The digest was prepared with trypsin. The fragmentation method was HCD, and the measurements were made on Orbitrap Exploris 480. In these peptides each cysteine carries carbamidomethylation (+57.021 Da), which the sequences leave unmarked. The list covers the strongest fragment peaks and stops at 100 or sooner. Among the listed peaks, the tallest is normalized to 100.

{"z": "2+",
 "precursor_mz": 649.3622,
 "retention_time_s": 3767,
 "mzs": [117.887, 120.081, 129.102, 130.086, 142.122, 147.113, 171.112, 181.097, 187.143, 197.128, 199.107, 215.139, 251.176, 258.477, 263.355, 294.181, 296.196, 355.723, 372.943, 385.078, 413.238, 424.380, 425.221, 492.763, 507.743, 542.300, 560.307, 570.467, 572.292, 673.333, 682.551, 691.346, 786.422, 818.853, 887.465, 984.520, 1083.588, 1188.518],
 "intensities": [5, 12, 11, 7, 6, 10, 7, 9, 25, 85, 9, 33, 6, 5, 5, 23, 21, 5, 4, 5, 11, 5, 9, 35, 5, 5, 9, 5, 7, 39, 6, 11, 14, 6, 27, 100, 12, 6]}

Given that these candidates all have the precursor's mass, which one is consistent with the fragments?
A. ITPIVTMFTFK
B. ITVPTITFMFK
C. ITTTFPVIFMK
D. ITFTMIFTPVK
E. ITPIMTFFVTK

Option B, ITVPTITFMFK. Per candidate, the matched b and y ions number 6 for A, 12 for B, 5 for C, 4 for D and 4 for E.

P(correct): 99%
Matched peaks:
| m/z | ion |
|---|---|
| 120.081 | imm(F) |
| 129.102 | y1-18 |
| 130.086 | y1-17 |
| 147.113 | y1 |
| 171.112 | int PT-28 |
| 181.097 | int PT-18 |
| 187.143 | a2 |
| 197.128 | b2-18 |
| 199.107 | int PT |
| 215.139 | b2 |
| 294.181 | y2 |
| 296.196 | b3-18 |
| 413.238 | int PTIT |
| 425.221 | y3 |
| 492.763 | y8^2+ |
| 542.300 | y9^2+ |
| 560.307 | int PTITF |
| 572.292 | y4 |
| 673.333 | y5 |
| 691.346 | int PTITFM |
| 786.422 | y6 |
| 887.465 | y7 |
| 984.520 | y8 |
| 1083.588 | y9 |